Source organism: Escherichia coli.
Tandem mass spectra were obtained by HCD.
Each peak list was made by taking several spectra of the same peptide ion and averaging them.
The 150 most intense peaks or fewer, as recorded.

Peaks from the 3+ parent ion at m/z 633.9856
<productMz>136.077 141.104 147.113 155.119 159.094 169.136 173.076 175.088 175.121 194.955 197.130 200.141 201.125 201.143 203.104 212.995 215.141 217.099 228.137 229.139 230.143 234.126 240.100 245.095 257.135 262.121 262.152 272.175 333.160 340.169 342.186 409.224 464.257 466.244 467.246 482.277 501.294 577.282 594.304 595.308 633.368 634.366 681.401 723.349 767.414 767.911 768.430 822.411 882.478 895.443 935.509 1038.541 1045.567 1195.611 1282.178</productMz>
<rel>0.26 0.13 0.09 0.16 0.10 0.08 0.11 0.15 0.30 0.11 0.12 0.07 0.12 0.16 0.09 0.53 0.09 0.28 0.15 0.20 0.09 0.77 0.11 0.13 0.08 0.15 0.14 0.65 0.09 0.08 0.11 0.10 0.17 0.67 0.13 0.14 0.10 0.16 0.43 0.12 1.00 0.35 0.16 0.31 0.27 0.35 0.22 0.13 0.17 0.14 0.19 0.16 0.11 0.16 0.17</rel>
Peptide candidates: {"NFALAM(+57.02)PYLVEQGFSR": "99%"}
Molecular formula: C87H130N22O24S; Monoisotopic mass: 1898.9349 Da; Matched intensity: 36%; Cleavages seen: 11 of 15; Taxon: Escherichia coli; Residues whose order the peaks leave open: N1-F2, L4-M6, P7-Y8
Interpreted peaks:
ion	m/z
a2	234.126
y4	466.244
y5	594.304
y6	723.349
y1	175.121
Y immonium	136.077
y8	935.509
y5-NH3	577.282
y10	1195.611
b2	262.121
y2	262.152
y4 M+1	467.246
y7	822.411
b2-NH3	245.095
y5 M+1	595.308
y3	409.224
b3	333.160